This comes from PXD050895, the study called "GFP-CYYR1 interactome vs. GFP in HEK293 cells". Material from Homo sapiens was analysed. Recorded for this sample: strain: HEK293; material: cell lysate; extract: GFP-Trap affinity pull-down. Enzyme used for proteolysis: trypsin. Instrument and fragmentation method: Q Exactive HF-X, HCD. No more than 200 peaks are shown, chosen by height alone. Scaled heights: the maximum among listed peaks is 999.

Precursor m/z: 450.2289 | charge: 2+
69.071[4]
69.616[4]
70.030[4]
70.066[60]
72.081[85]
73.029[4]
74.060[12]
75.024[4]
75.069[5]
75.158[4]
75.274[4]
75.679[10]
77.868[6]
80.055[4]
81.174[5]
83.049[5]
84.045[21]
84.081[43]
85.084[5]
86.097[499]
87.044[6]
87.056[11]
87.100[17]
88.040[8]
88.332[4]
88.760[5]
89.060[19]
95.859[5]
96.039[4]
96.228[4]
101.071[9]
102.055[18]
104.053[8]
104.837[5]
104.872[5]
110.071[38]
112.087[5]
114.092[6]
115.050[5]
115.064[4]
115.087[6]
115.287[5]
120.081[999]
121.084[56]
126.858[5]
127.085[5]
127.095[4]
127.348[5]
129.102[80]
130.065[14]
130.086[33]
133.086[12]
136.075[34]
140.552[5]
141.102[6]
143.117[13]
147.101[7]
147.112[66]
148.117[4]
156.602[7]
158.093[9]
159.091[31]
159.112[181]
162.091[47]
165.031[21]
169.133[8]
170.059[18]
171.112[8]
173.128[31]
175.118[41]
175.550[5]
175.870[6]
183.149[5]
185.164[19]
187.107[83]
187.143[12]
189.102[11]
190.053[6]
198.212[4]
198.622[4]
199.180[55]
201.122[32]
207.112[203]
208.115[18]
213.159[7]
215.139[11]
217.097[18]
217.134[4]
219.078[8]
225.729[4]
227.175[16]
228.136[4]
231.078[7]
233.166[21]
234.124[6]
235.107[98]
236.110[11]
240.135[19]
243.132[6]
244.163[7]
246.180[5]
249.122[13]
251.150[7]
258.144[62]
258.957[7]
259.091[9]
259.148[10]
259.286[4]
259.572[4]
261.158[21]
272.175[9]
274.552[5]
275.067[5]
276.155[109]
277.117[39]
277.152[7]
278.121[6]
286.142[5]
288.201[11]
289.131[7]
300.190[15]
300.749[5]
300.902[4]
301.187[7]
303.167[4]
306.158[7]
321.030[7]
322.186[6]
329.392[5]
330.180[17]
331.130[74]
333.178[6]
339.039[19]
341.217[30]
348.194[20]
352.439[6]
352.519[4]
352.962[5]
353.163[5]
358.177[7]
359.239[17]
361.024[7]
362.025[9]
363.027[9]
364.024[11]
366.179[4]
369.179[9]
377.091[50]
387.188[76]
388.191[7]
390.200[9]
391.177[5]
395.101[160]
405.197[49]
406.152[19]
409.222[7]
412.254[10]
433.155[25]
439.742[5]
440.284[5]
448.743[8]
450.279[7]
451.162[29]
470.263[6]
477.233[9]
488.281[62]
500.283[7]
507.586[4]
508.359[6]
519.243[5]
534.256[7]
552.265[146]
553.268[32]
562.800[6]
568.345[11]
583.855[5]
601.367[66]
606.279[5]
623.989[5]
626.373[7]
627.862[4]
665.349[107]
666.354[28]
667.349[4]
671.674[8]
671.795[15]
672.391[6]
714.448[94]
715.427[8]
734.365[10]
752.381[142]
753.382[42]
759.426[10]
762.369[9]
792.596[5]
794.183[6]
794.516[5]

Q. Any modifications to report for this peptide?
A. The answer is no.

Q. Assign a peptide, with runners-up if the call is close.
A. FSIFEEK (99%)

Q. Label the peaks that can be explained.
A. 120.081 -> imm. F; 86.097 -> imm. L/I; 207.112 -> a(2); 552.265 -> y(4); 752.381 -> y(6); 276.155 -> y(2); 665.349 -> y(5); 235.107 -> b(2); 129.102 -> y(1)-H2O; 387.188 -> y(3)-H2O; 147.112 -> y(1); 258.144 -> y(2)-H2O; 121.084 -> imm. F iso1; 405.197 -> y(3); 84.081 -> imm. K-NH3; 753.382 -> y(6) iso1; 277.117 -> FE internal; 130.086 -> y(1)-NH3; 553.268 -> y(4) iso1; 201.122 -> SI internal; 173.128 -> SI-CO internal; 666.354 -> y(5) iso1; 84.045 -> imm. E-H2O; 261.158 -> IF internal; 233.166 -> IF-CO internal; 348.194 -> b(3); 102.055 -> imm. E; 217.097 -> b(2)-H2O; 208.115 -> a(2) iso1; 330.180 -> b(3)-H2O; 87.100 -> imm. L/I iso1; 249.122 -> FE-CO internal; 236.110 -> b(2) iso1; 734.365 -> y(6)-H2O; 259.148 -> y(2)-H2O iso1; 477.233 -> SIFE internal; 390.200 -> IFE internal; 259.091 -> EE internal; 388.191 -> y(3)-H2O iso1; 534.256 -> y(4)-H2O; 278.121 -> FE internal iso1; 333.178 -> y(5)++; 519.243 -> IFEE internal; 85.084 -> imm. K-NH3 iso1; 148.117 -> y(1) iso1
Likely also present: SVLLEAIR (2+, m/z 450.78): 175.118 -> y(1); 187.107 -> b(2); 288.201 -> y(2); 300.190 -> b(3); 359.239 -> y(3); 488.281 -> y(4); 601.367 -> y(5); 714.448 -> y(6)